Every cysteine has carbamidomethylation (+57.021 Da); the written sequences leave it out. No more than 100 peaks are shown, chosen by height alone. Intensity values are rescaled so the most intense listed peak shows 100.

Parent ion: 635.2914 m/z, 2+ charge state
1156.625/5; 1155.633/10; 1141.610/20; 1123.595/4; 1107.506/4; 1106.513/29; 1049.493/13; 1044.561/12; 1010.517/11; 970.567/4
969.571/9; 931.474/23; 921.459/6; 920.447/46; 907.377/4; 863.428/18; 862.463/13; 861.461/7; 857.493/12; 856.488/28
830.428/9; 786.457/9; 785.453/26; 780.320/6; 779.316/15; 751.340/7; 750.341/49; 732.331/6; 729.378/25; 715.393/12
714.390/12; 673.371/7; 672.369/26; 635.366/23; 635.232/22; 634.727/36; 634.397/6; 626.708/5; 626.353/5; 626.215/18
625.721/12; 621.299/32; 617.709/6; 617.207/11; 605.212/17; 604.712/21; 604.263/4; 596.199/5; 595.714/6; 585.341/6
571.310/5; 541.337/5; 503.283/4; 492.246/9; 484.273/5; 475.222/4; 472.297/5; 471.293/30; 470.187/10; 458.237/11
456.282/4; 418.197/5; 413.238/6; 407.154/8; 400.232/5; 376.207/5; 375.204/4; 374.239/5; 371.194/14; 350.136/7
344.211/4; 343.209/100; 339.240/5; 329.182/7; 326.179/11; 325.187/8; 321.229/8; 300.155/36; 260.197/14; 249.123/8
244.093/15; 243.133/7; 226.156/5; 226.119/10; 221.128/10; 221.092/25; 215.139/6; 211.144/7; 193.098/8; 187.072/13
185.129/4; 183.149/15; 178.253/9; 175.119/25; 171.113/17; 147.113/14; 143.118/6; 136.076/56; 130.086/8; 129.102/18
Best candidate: YGEGLEYDPAR (high)
Modifications: none
Formula: C56H80N14O20
Calculated mass: 1268.5673 Da
Error: +0.7 ppm
Share of listed intensity explained: 37%
Bond coverage: 9 of 10
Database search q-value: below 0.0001
Neutral mass: 1268.568 Da
Peak assignments:
mz,ion
136.076,Imm-Y
175.119,y1
193.098,a2
221.092,b2
244.093,GEG internal
300.155,EGL internal
326.179,y3-NH3
343.209,y3
344.211,y3 isotope
350.136,b3
407.154,b4
458.237,y4
621.299,y5
732.331,y6-H2O
750.341,y6
751.340,y6 isotope
863.428,y7
920.447,y8
1049.493,y9
1106.513,y10

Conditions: Biological source: Moorella thermoacetica ATCC 39073. Sample details: strain: ATCC 39073. Protease for the digest: trypsin. Precursors were fragmented using HCD; instrument: Orbitrap Fusion Lumos.